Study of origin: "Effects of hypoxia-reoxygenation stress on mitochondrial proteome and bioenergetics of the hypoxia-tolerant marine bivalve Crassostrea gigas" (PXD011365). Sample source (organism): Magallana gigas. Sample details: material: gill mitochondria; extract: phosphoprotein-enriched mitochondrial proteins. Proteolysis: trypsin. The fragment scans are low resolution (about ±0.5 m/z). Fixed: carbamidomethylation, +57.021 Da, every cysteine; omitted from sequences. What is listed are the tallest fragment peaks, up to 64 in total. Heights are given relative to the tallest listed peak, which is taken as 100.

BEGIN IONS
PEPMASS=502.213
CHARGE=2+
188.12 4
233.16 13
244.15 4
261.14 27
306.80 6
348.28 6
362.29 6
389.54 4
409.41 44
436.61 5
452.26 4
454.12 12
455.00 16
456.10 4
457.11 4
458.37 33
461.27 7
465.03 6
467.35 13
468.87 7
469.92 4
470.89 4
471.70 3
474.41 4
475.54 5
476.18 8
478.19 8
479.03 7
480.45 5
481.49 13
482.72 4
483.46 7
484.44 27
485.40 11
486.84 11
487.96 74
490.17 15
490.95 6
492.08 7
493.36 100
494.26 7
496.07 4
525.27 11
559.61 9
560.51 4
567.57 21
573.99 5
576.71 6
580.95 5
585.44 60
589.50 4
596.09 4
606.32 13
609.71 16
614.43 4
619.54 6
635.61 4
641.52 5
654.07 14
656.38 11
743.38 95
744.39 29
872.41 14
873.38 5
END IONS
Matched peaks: {"362.29": "y3 +SQK", "525.27": "y4 +Y", "656.38": "y5 +M", "743.38": "y6 +S", "872.41": "y7 +E", "261.14": "b2 +ME", "348.28": "b3 +S", "461.27": "b4-H2O", "233.16": "a2", "493.36": "prec-H2O²⁺", "744.39": "y6 M+1", "873.38": "y7 M+1"}
Top candidate: MESMYSQK (prob. 98%)
PTMs: none | Calculated monoisotopic mass: 1002.4151 Da | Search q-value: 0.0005 | Protein match: Estrogen sulfotransferase (CGI_10010727, K1PIV5) | Position in protein: 728-735 | Species: Magallana gigas | Order not fixed by the main ion series: S6-K8